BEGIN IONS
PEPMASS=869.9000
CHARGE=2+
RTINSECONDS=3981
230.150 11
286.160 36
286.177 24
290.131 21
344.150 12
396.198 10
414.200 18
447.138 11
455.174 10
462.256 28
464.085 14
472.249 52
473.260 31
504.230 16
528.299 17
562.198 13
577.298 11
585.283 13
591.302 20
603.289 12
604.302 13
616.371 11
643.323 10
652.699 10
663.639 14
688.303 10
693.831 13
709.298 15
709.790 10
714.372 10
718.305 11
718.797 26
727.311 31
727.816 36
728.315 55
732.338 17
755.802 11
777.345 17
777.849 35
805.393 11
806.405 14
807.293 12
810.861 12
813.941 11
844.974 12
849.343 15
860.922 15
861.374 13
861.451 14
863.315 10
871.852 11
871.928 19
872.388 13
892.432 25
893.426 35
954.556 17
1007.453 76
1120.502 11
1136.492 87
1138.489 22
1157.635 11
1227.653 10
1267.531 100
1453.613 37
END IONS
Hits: {"SVVWMEDSDVEDLSK": 0.99}
Modified residues: none
Elemental formula: C74H115N17O29S
Precursor error: +5.0 ppm
Matched intensity: 53%
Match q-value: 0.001
Cleavage: one end was not made by the enzyme
Residues whose order the peaks leave open: S1-V3, D9-V10, D12-K15
Explained peaks: b3 286.177, internal-EDSD 447.138, y4 462.256, b4 472.249, y9++ 504.230, internal-WMED 562.198, b5-H2O 585.283, y5 591.302, b5 603.289, y12-H2O++ 718.305, y12-NH3++ 718.797, y12++ 727.311, y12++ iso1 727.816, y12++ iso2 728.315, b6 732.338, y7 805.393, precursor-NH3++ 861.374, y8 892.432, y9 1007.453, y10 1136.492, y11 1267.531, y12 1453.613

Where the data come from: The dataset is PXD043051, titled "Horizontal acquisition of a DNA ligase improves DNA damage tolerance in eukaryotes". The sample material stems from Adineta vaga. Sample details: material: whole animal soluble protein extract. Digestion was done with trypsin. Run on timsTOF Pro.